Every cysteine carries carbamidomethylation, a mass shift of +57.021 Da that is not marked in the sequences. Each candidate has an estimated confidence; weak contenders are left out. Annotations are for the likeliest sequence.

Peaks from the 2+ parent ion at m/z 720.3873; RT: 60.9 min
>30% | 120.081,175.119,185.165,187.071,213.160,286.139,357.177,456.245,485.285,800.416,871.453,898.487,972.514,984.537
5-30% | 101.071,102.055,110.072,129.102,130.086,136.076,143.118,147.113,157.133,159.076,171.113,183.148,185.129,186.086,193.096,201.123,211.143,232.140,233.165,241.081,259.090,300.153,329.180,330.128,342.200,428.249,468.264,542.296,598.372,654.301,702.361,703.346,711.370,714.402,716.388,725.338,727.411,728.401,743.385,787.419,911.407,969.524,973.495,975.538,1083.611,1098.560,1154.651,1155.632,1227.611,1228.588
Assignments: 175.119 y1 | 468.264 y4 | 800.416 y7 | 871.453 y8 | 984.537 y9 | 1083.611 y10 | 1154.651 y11 | 187.071 b2 | 286.139 b3 | 357.177 b4 | 456.245 b5 | 972.514 b10 | 159.076 a2 | 329.180 a4 | 428.249 a5 | 143.118 internal-VA-28 | 157.133 internal-IA-28 | 171.113 internal-VA | 185.129 internal-IA | 186.086 internal-QG | 300.153 internal-EVA | 101.071 immonium Q | 102.055 immonium E | 110.072 immonium H | 120.081 immonium F
Rank 1: GEVAVIAGFQGVHR (confidence 0.99)
PTMs: none; Elemental formula: C64H102N20O18; Theoretical neutral mass: 1438.7681 Da; Mass error: -5.6 ppm; Intensity explained: 54%; Cleavages seen: 8 of 13; Precursor neutral mass: 1438.760 Da
Probable second peptide in the scan: VIEEAPSPLLDEK, charge 2, m/z 720.38; its peaks: 147.113 y1 | 213.160 b2 | 342.200 b3 | 714.402 y6 | 898.487 y8 | 969.524 y9 | 1098.560 y10 | 1227.611 y11

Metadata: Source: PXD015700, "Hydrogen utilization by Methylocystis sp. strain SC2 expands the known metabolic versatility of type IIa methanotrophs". Organism: Methylocystis hydrogenophila. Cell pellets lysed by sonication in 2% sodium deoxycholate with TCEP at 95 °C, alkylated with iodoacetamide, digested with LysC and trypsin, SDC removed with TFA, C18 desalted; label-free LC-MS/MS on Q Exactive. The digest was prepared with trypsin. Run on Q Exactive.